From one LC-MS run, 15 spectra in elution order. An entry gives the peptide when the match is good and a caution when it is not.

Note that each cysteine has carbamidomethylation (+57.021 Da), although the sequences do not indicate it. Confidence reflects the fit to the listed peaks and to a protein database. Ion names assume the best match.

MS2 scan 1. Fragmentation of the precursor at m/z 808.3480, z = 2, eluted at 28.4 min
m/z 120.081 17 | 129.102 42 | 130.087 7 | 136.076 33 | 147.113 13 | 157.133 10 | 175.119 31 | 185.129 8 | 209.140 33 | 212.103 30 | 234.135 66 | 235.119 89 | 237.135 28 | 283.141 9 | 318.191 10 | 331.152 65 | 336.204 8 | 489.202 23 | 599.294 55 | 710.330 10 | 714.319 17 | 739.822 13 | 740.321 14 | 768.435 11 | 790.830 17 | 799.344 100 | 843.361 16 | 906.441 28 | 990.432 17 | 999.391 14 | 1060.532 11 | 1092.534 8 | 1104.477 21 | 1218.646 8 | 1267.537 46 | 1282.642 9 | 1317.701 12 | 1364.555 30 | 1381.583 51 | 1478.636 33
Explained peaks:
prec-H2O++ 799.344
b2 235.119
b3-H2O 331.152
y4 599.294
y10 1381.583
y9 1267.537
y11 1478.636
imm. Y 136.076
y1 175.119
y10-NH3 1364.555
int. PN 212.103
y8 1104.477
y7 990.432
y5 714.319
imm. F 120.081
y6 843.361
b8-H2O 999.391
y11++ isotope 740.321
y11++ 739.822
What it could be:
1) HPNYNFEDFYNR - 0.99

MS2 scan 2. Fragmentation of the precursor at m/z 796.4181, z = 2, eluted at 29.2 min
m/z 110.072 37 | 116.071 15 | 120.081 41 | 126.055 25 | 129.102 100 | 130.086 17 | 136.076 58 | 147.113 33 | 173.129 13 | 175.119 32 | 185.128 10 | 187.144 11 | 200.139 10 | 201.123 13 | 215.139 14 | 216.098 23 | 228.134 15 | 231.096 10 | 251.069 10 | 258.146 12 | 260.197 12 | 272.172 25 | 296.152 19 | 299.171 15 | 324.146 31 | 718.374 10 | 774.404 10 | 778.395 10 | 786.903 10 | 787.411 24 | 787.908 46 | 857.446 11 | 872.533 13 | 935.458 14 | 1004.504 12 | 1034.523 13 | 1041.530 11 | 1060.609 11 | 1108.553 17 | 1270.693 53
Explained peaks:
y1-H2O 129.102
prec-NH3++ 787.908
y1 147.113
prec-H2O++ 787.411
y1-NH3 130.086
b2 215.139
y8 935.458
y9 1034.523
y2-H2O 258.146
a2 187.144
What it could be:
1) LTTELVEVM[Oxidation]QGVEK - 0.90

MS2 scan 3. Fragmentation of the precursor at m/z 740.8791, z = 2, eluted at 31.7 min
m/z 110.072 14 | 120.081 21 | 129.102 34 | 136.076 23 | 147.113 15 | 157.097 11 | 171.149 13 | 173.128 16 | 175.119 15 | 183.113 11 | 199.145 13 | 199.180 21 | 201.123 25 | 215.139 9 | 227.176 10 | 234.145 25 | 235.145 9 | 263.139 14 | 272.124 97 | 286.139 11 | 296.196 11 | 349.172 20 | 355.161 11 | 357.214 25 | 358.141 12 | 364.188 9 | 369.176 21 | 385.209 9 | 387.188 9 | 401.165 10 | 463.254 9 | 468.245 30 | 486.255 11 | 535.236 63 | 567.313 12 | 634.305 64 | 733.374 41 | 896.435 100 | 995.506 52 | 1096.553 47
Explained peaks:
y8 896.435
b3 272.124
y6 634.305
y5 535.236
y9 995.506
y10 1096.553
y7 733.374
a2 129.102
b5-H2O 468.245
a4 357.214
int. TV 201.123
y2 234.145
imm. Y 136.076
y3 349.172
int. TV-CO 173.128
y1 147.113
int. VY 263.139
int. VV 199.145
int. VV-CO 171.149
b6-H2O 567.313
int. TV-H2O 183.113
b5 486.255
b2 157.097
int. GDL 286.139
int. VGED 401.165
int. TVY 364.188
int. GDLT 387.188
b4 385.209
int. VY-CO 235.145
int. LT 215.139
int. TVYV 463.254
What it could be:
1) VGDLTVYVVGEDSK - 0.99

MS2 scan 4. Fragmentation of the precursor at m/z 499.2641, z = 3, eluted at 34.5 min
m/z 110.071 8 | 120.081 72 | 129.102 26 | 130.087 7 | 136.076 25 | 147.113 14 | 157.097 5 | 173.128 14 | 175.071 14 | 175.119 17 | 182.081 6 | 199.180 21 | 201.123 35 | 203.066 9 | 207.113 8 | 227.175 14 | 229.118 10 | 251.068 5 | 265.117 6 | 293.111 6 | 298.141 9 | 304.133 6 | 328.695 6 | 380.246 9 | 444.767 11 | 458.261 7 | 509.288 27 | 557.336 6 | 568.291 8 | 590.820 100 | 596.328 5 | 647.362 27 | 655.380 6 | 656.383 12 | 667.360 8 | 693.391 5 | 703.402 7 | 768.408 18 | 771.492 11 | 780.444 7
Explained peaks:
y9++ 590.820
int. SI 201.123
y10++ 647.362
y8++ 509.288
imm. Y 136.076
int. LL-CO 199.180
y1 175.119
a2 175.071
int. SI-CO 173.128
int. LL 227.175
y7++ 444.767
b3-H2O 298.141
y6++ 380.246
b2 203.066
int. YE-CO 265.117
int. YE 293.111
What it could be:
1) DSIYEELLTTRR - 0.99

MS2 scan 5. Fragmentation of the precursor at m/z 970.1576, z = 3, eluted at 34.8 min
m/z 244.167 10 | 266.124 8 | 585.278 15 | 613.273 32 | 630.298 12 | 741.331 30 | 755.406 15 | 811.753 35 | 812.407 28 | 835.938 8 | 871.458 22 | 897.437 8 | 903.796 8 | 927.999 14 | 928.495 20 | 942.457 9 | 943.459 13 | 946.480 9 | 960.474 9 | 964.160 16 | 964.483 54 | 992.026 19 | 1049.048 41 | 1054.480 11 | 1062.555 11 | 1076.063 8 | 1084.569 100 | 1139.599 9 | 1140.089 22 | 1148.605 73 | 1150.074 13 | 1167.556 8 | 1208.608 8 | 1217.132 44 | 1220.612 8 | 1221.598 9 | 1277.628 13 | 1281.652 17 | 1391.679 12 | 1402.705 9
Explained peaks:
y21++ 1084.569
y22++ 1148.605
prec-NH3+++ 964.483
y23++ 1217.132
y20++ 1049.048
b6 613.273
b7 741.331
y22-NH3++ 1140.089
y17++ 871.458
y18++ isotope 928.495
y19++ 992.026
y24++ 1281.652
prec-H2O+++ 964.160
a6 585.278
y18++ 927.999
b10 1054.480
y9-NH3 942.457
y22-H2O++ 1139.599
y27+++ 946.480
b11 1167.556
y21-NH3++ 1076.063
y16++ 835.938
int. HQ 266.124
y23-NH3++ 1208.608
y25+++ 903.796
What it could be:
1) AGAFEHQANQIANTAIQLANAGGNTNRR - 0.90

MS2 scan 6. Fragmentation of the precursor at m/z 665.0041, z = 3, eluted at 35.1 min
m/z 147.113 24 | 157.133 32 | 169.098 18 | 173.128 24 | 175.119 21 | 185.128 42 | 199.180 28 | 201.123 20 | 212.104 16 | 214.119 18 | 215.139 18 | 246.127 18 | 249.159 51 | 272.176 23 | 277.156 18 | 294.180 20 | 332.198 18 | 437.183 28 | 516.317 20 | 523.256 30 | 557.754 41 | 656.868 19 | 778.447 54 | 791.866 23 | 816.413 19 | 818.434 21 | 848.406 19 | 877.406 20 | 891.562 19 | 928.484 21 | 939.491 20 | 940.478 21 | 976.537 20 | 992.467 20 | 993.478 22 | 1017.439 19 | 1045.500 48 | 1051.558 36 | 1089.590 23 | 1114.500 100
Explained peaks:
y10 1114.500
b2 185.128
y10++ 557.754
a2 157.133
y14++ 791.866
y1 175.119
y9 1017.439
y15++ 848.406
What it could be:
1) LALLM[Oxidation]ALHPPAEDEETAR - 0.90
Another precursor seems to contribute: LYCIYVAIGQK/2 at m/z 664.36, with y1 147.113, b2 277.156, b3 437.183, y5 516.317, y7 778.447, y9 1051.558

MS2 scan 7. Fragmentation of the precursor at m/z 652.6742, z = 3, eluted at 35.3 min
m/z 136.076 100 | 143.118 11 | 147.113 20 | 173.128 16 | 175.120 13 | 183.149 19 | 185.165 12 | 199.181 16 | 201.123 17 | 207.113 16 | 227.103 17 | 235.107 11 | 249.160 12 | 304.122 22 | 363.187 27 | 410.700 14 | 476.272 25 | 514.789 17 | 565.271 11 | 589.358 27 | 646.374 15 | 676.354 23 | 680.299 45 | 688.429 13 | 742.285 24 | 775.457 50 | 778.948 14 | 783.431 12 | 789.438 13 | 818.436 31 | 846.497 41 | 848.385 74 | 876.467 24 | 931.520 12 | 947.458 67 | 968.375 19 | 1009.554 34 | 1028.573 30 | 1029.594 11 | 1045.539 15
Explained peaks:
imm. Y 136.076
b8 848.385
b9 947.458
y7 775.457
b6 680.299
y8 846.497
y9 1009.554
y5 589.358
y3 363.187
y4 476.272
y1 147.113
int. LS 201.123
int. LS-CO 173.128
int. YA-CO 207.113
y6 688.429
b5 565.271
int. YA 235.107
What it could be:
1) LADHQDPAVYASVILSEK - 0.99

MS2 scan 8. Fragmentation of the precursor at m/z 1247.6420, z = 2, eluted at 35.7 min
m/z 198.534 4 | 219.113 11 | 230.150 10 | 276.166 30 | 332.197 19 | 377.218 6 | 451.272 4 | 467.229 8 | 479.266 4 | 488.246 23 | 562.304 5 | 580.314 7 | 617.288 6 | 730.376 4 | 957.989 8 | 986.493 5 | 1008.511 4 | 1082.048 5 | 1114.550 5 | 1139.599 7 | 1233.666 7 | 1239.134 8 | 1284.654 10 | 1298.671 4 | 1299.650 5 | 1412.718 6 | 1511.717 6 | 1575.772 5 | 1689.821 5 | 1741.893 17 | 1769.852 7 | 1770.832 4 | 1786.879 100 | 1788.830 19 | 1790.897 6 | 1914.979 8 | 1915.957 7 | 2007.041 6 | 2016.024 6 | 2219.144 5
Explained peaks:
y15 1786.879
y2 276.166
y4 488.246
b3 332.197
b2 219.113
y11 1284.654
int. TK 230.150
prec-NH3++ 1239.134
y16 1914.979
y16++ 957.989
b5 580.314
y15-NH3 1769.852
y5 617.288
y12 1412.718
b17 2007.041
int. FTK 377.218
y17 2016.024
b5-H2O 562.304
y9 1114.550
y18++ 1082.048
y13 1575.772
y8 986.493
y14 1689.821
a4 451.272
b4 479.266
y6 730.376
y17++ 1008.511
What it could be:
1) FAIFTKPNYQGLQQQLEPDTR - 0.99

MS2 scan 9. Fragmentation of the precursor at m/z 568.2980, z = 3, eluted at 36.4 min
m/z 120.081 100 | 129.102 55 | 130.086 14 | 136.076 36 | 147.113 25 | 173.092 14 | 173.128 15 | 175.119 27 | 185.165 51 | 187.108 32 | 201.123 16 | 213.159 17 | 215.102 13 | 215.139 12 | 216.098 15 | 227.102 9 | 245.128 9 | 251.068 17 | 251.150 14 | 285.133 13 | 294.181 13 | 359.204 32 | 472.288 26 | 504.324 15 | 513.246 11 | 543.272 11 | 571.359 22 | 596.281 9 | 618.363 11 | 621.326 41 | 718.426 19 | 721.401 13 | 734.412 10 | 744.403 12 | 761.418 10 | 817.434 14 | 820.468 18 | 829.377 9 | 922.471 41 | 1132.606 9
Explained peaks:
imm. F 120.081
y1-H2O 129.102
y1 147.113
y1-NH3 130.086
b2 285.133
y2 294.181
b4 513.246
y6 761.418
b7 829.377
b5-H2O 596.281
What it could be:
1) HFLDTTNLQEPLFK - 0.99

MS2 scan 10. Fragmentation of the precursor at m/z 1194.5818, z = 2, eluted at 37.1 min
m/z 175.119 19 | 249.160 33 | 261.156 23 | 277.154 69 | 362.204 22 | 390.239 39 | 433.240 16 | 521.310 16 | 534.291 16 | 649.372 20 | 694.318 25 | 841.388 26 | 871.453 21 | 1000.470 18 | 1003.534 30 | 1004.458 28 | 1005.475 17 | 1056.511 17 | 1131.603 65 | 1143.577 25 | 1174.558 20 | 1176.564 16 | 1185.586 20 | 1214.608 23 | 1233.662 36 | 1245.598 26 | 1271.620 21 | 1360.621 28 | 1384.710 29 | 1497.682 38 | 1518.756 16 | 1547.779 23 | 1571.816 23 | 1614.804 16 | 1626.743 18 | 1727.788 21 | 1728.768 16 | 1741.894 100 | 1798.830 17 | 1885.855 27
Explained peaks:
b2 277.154
b3 390.239
y13 1497.682
a2 249.160
b13 1384.710
y8 1004.458
y12 1360.621
y17 1885.855
y7 841.388
y11 1245.598
b10 1143.577
y6 694.318
b14 1547.779
y2 261.156
b11 1214.608
y3 362.204
y15 1727.788
b12 1271.620
y10 1174.558
prec-H2O++ 1185.586
y14 1626.743
y19++ 1056.511
y16 1798.830
y5 534.291
y4 433.240
What it could be:
1) YIILSATEHDAGLYFCTATNK - 0.99

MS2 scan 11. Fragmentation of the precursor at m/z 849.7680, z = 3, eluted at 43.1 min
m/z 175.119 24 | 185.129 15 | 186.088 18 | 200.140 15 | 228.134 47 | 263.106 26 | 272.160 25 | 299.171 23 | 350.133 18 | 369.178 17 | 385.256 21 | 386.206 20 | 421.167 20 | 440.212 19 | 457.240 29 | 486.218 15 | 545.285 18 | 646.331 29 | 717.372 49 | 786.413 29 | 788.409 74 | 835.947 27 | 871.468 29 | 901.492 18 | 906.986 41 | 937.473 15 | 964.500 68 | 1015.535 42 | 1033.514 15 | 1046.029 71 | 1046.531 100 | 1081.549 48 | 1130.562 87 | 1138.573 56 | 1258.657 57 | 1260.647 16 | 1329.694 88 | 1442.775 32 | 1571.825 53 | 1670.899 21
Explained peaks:
y19++ isotope 1046.531
y12 1329.694
y10 1130.562
y7 788.409
y19++ 1046.029
y18++ 964.500
y11 1258.657
y21++ 1138.573
y14 1571.825
y6 717.372
y20++ 1081.549
int. LN 228.134
y9 1015.535
y17++ 906.986
y13 1442.775
y16++ 871.468
y5 646.331
b5 457.240
y14++ 786.413
y15++ 835.947
b3 272.160
y1 175.119
int. ALN 299.171
y3 385.256
y15 1670.899
b4 386.206
b5-NH3 440.212
int. NA 186.088
y4 545.285
int. AYD 350.133
y8 901.492
b4-NH3 369.178
int. AL 185.129
int. AK 200.140
What it could be:
1) SALNAYDAAVEIAKDNLAATCPIR - 0.99

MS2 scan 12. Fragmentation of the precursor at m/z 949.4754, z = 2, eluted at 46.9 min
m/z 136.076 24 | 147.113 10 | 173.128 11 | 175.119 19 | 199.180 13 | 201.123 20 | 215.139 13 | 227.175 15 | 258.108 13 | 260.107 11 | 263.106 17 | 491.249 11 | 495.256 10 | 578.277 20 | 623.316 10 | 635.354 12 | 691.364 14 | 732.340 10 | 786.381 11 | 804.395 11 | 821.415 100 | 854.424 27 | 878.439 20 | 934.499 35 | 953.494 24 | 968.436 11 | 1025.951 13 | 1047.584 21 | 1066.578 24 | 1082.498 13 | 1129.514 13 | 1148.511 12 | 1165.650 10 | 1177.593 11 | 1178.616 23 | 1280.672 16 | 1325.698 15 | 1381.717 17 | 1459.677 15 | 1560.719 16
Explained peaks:
y8 821.415
y9 934.499
y11 1178.616
y10 1047.584
y12 1325.698
y8-NH3 804.395
y4 495.256
y6 623.316
y1 147.113
What it could be:
1) LAMQEFMLLPTGASNFK - 0.90

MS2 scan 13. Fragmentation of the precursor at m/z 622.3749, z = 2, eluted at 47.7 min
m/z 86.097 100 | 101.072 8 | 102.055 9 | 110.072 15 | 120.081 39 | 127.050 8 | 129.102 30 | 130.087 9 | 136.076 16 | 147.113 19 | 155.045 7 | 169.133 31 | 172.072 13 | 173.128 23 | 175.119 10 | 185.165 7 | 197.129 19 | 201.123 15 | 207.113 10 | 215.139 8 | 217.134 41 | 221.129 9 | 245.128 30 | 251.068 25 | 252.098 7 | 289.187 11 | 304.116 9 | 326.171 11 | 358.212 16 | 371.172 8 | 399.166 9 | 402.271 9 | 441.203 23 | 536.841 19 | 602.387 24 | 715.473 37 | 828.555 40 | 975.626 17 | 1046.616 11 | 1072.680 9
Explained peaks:
imm. L/I 86.097
int. PF-CO 217.134
y8 828.555
imm. F 120.081
y7 715.473
y1-H2O 129.102
int. PF 245.128
y6 602.387
y1 147.113
y10++ 536.841
y9 975.626
int. PFL 358.212
y2-NH3 201.123
b2 172.072
y3 289.187
y4 402.271
y1-NH3 130.087
y10 1072.680
b4-NH3 399.166
b3-NH3 252.098
b2-NH3 155.045
What it could be:
1) GNPFLLSILAAK - 0.99

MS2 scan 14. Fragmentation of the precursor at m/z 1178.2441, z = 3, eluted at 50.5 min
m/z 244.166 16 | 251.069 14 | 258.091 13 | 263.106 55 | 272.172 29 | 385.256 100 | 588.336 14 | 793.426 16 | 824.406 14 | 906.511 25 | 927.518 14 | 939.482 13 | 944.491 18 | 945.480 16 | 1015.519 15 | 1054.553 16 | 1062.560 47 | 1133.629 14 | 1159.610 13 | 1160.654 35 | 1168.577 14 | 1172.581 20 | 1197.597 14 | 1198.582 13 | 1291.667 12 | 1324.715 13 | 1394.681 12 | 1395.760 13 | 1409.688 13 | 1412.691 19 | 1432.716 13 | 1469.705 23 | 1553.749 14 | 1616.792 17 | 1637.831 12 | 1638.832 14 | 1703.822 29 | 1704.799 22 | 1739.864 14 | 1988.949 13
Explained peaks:
y17 1703.822
y15 1469.705
b11 1172.581
y14 1412.691
y16 1616.792
y11 1197.597
b22++ 1168.577
b13 1432.716
y14-H2O 1394.681
What it could be:
1) KLADQCTGLQGFLIFHSFGGGTGSGFTSLLMER - 0.60
2) other - 0.40

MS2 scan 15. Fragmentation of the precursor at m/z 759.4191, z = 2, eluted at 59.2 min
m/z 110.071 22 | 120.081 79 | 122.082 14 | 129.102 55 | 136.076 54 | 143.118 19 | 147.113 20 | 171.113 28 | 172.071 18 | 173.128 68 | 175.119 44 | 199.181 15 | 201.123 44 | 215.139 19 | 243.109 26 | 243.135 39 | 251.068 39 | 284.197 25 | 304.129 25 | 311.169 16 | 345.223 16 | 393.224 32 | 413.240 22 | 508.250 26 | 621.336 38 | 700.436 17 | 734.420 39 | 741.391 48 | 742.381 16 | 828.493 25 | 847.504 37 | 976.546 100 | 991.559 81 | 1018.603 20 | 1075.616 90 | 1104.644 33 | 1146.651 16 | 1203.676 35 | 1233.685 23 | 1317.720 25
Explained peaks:
y9 976.546
y10 1075.616
a2 173.128
y7 734.420
y8 847.504
y11 1203.676
y12 1317.720
y1 147.113
What it could be:
1) ISNQVELTEKSAAK - 0.90

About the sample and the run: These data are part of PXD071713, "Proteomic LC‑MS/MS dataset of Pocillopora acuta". Taxonomy: Pocillopora acuta. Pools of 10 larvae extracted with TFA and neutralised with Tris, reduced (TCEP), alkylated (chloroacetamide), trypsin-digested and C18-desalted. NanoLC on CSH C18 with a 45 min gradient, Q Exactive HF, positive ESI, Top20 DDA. Proteins were proteolysed with trypsin. Precursors were fragmented using HCD; instrument: Q Exactive HF.